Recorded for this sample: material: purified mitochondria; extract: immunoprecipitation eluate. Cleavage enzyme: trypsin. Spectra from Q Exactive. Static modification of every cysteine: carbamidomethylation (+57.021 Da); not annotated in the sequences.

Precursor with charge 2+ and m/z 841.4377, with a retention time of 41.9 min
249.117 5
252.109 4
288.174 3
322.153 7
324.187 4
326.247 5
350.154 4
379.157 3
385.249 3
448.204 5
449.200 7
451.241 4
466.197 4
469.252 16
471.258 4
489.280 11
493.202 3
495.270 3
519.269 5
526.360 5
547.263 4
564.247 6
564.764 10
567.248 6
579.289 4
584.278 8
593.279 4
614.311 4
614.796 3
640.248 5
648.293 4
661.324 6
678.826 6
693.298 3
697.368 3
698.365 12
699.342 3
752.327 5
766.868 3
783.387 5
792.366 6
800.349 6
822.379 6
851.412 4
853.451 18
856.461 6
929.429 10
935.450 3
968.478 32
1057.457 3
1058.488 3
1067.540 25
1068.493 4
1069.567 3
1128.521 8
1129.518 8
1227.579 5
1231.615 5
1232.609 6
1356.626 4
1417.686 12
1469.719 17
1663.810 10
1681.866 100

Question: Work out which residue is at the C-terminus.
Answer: Arginine, written R.

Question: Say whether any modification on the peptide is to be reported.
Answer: No.

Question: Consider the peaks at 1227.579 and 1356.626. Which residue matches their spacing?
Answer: Observed 129.047, residue mass 129.043, matched to glutamate (E).

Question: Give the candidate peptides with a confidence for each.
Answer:
1. LVLEVAQHMGDNTVR - 99%

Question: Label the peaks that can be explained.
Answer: 326.247 -> b3, 471.258 -> y4-H2O, 489.280 -> y4, 564.764 -> y10^2, 661.324 -> y6, 678.826 -> y12^2, 792.366 -> y7, 929.429 -> y8, 1128.521 -> y10, 1129.518 -> y10 13C, 1227.579 -> y11, 1356.626 -> y12, 1469.719 -> y13, 1681.866 -> prec

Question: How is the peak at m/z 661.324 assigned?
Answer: The signal at m/z 661.324 corresponds to y6, namely the last 6 residues (GDNTVR), charge 1+.

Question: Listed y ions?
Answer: y4, y6, y7, y8, y10, y11, y12 and y13.